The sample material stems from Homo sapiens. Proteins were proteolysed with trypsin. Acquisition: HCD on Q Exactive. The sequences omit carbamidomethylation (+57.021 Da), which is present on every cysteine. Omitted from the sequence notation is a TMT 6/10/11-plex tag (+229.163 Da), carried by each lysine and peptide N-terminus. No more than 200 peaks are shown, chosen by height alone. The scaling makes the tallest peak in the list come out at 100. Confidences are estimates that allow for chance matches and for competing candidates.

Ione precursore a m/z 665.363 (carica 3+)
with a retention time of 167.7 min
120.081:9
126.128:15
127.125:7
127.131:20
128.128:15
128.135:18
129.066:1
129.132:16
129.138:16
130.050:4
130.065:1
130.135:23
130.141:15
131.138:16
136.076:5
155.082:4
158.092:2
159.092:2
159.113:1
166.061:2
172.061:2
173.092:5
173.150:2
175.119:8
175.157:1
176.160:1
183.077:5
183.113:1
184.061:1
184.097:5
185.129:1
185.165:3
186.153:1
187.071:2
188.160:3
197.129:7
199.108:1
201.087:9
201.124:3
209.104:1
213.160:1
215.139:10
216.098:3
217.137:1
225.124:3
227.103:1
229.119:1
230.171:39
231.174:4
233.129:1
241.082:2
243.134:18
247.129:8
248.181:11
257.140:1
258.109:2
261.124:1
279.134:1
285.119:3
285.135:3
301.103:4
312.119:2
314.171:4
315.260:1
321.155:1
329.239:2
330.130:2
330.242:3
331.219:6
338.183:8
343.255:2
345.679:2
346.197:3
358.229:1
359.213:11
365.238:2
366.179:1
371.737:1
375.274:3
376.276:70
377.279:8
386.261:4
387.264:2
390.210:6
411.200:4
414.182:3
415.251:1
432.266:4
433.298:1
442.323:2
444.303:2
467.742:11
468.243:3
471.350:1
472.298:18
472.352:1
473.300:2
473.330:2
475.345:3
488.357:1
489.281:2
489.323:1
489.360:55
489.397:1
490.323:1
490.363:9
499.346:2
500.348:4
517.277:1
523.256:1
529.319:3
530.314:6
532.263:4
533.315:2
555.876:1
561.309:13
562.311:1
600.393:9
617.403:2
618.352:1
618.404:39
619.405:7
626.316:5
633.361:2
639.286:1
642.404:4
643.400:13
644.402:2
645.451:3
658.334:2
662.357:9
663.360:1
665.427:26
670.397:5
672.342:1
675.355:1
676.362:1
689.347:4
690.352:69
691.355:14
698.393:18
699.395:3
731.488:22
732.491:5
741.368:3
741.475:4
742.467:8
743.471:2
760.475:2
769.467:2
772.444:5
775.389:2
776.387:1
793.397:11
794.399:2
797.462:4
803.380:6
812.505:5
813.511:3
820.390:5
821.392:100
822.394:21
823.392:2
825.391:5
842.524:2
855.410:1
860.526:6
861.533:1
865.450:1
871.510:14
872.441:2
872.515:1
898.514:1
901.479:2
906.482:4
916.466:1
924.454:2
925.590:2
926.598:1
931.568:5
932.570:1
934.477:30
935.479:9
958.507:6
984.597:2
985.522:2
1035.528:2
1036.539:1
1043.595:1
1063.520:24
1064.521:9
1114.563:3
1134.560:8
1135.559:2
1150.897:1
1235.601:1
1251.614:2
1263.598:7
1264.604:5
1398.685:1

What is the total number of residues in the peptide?
It has 13 residues.

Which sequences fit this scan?
TTEEMLEAELELK (prob. 99%)

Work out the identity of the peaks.
126.128 [reporter ion], 127.125 [reporter ion], 127.131 [reporter ion], 128.128 [reporter ion], 128.135 [reporter ion], 129.132 [reporter ion], 129.138 [reporter ion], 130.135 [reporter ion], 130.141 [reporter ion], 131.138 [reporter ion], 173.092 [internal-EA-CO], 183.077 [internal-EA-H2O], 201.087 [internal-EA], 215.139 [internal-LE-CO], 225.124 [internal-LE-H2O], 230.171 [intact tag], 231.174 [intact tag iso1], 243.134 [internal-LE], 312.119 [internal-EAE-H2O], 314.171 [internal-LEA], 330.130 [internal-EAE], 331.219 [b1+], 376.276 [y1+], 377.279 [y1+ iso1], 432.266 [b2+], 471.350 [y2-H2O+], 489.360 [y2+], 490.363 [y2+ iso1], 533.315 [a3+], 561.309 [b3+], 562.311 [b3+ iso1], 600.393 [y3-H2O+], 618.404 [y3+], 619.405 [y3+ iso1], 662.357 [a4+], 663.360 [a4+ iso1], 672.342 [b4-H2O+], 690.352 [b4+], 691.355 [b4+ iso1], 731.488 [y4+], 732.491 [y4+ iso1], 793.397 [a5+], 794.399 [a5+ iso1], 803.380 [b5-H2O+], 821.392 [b5+], 822.394 [b5+ iso1], 823.392 [b5+ iso2], 842.524 [y5-H2O+], 860.526 [y5+], 861.533 [y5+ iso1], 906.482 [a6+], 916.466 [b6-H2O+], 931.568 [y6+], 932.570 [y6+ iso1], 934.477 [b6+], 935.479 [b6+ iso1], 1035.528 [a7+], 1036.539 [a7+ iso1], 1063.520 [b7+], 1064.521 [b7+ iso1], 1134.560 [b8+], 1135.559 [b8+ iso1], 1235.601 [a9+], 1263.598 [b9+], 1264.604 [b9+ iso1]

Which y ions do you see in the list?
y1, y2, y3, y4, y5 and y6.

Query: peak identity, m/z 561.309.
The ion b3+ accounts for m/z 561.309: the first 3 residues (TTE), charge 1+.

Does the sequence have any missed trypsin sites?
No missed sites.